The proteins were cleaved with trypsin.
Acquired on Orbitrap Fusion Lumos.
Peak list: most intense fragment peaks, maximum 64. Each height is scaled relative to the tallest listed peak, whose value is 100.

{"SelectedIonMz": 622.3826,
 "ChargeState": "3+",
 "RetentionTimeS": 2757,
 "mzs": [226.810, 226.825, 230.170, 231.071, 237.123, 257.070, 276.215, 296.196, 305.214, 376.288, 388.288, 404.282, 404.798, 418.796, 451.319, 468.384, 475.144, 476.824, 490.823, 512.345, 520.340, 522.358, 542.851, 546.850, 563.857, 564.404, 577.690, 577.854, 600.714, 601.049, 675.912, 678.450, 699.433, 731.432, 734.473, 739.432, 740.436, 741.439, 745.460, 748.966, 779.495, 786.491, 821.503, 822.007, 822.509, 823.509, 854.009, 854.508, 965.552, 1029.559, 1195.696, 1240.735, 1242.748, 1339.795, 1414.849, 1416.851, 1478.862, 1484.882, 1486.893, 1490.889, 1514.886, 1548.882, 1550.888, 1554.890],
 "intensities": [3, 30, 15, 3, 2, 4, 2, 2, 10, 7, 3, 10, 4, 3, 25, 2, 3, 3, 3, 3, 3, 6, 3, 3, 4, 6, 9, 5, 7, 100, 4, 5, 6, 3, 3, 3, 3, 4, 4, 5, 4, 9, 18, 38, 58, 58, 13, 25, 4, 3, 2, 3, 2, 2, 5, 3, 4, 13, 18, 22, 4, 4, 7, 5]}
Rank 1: (+304.21)-VK(+304.21)GSSSM(+15.99)LK(+304.21) 90%
Elemental formula: C63[13C]21H148N14[15N]6O23S
Calculated monoisotopic mass: 1864.1274 Da
Error: -0.7 ppm
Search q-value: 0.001
Fragment ions:
- intact tag, 305.214
- a1, 376.288
- b1, 404.282
- b2^2, 418.796
- y1, 451.319
- b4^2, 490.823
- y2, 564.404
- b6^2, 577.854
- precursor-CH4SO^3, 601.049
- y8-CH4SO^2, 699.433
- y8^2, 731.432
- y4-CH4SO, 734.473
- y5-CH4SO, 821.503
- y7-CH4SO, 965.552
- y7, 1029.559